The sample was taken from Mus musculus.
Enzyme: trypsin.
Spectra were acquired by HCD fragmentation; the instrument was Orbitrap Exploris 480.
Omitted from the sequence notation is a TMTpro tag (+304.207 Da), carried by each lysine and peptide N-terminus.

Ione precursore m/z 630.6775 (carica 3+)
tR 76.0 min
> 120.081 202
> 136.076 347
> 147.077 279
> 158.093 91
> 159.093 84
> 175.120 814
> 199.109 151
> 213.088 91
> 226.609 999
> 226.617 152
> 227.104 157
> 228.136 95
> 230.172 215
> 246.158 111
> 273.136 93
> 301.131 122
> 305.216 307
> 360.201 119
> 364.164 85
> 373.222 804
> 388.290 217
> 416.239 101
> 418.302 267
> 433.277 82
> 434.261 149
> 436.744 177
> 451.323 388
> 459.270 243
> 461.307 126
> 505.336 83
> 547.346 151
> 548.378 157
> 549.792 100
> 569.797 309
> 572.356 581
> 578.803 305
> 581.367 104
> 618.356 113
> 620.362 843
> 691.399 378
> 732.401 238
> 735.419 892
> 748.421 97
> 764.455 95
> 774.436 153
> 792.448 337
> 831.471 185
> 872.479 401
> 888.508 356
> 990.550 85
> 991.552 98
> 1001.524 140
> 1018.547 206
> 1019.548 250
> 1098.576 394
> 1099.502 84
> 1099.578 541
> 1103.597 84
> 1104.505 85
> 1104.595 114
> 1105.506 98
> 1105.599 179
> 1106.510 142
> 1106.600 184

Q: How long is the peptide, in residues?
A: Residues: 14.

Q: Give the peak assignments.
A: {"175.12": "y1", "360.20": "y3", "459.27": "y4", "572.36": "y5", "735.42": "y6", "872.48": "y7", "436.74": "y7(2+)", "1001.52": "y8", "1098.58": "y9", "549.79": "y9(2+)", "418.30": "b1", "505.34": "b2", "620.36": "b3", "691.40": "b4", "792.45": "b5", "1018.55": "b7", "158.09": "y1-NH3", "774.44": "b5-H2O", "764.46": "a5", "990.55": "a7", "199.11": "int TP", "227.10": "int PE", "228.14": "int VQ", "273.14": "int HY-CO", "301.13": "int HY", "364.16": "int PEH", "136.08": "immonium Y", "305.22": "tag ion", "991.55": "a7 isotope", "1019.55": "b7 isotope"}

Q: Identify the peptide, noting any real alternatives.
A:
#1 LSDATPEHYLVQGR, 0.99

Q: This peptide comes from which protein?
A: Paladin (Pald1, P70261), residues 88 to 101.

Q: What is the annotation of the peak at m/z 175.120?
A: At m/z 175.120: y1, corresponding to the last residue (R), charge 1+.

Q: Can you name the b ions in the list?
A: b1, b2, b3, b4, b5 and b7.

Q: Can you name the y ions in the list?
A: y1, y3, y4, y5, y6, y7, y8 and y9.